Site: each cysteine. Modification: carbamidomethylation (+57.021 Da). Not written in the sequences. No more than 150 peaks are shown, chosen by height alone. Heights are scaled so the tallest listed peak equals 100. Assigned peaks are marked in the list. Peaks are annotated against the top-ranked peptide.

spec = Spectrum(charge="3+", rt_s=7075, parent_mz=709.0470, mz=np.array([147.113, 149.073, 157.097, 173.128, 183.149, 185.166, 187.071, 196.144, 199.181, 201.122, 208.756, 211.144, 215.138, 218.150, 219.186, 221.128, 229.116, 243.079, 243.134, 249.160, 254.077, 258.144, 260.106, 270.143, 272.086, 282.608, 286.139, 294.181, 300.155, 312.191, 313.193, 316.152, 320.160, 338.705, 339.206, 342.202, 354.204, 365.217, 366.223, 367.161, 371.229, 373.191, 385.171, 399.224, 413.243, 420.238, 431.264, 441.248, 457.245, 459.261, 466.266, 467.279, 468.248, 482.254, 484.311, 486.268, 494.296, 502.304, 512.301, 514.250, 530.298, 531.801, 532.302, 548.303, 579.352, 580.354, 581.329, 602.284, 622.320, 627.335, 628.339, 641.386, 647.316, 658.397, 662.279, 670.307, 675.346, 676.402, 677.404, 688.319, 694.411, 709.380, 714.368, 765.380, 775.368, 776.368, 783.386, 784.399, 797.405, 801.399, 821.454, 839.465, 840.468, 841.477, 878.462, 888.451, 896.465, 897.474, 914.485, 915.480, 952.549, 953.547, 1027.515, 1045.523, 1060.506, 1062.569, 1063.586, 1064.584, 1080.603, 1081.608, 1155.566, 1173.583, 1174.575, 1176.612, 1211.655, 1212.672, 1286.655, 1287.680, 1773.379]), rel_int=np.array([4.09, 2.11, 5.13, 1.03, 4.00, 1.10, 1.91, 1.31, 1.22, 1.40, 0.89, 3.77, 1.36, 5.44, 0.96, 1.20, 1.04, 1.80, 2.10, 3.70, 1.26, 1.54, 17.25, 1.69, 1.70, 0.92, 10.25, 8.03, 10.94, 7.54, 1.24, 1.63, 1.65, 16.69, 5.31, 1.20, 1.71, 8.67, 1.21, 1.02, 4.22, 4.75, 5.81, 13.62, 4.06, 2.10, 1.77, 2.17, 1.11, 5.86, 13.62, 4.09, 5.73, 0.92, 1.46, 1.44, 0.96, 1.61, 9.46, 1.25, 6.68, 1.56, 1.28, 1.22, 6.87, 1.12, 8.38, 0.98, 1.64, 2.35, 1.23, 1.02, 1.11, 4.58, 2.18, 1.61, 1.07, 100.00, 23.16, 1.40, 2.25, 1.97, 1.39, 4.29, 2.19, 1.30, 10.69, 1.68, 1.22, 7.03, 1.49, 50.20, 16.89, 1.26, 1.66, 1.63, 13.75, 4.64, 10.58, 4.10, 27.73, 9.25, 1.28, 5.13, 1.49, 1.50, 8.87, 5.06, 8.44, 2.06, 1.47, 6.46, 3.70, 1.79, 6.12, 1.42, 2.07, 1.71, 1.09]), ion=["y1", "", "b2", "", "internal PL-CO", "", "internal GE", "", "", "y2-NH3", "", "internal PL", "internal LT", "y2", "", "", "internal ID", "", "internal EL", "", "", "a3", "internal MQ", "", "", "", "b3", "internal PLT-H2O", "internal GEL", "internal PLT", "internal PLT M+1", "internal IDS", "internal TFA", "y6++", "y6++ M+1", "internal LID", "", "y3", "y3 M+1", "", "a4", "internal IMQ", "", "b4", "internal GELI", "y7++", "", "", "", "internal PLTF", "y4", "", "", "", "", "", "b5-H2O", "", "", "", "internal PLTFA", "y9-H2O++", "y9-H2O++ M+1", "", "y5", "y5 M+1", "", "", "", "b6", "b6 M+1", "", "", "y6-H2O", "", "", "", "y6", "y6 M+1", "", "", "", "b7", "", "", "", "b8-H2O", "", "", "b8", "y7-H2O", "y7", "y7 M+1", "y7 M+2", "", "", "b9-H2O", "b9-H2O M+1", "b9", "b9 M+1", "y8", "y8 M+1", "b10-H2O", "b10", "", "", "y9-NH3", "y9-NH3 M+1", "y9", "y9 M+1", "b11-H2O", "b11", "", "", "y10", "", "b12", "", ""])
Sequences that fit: {"VGELIDSSIMQLYPLTFAK": "very high, 99%"}
Precursor error: +0.7 ppm | Bonds covered: 16 of 18 | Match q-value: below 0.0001 | Protein: Flagellar motor switch phosphatase FliY (fliY, P24073) | Species: Bacillus subtilis | Observed mass: 2124.119 Da

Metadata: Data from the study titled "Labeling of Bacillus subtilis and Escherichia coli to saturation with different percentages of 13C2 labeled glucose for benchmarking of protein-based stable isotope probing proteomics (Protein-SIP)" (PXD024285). Species in the dataset: Escherichia coli and Bacillus subtilis subsp. subtilis 6051-HGW. Sample details: strain: ATCC 6051; material: cells; medium: Bacillus minimal medium with glucose; treatment: glucose-2-13C labeling; dose: 0% 13C2 glucose (natural abundance). The proteins were cleaved with trypsin. The instrument in this experiment was Q Exactive Plus; ions were fragmented by HCD.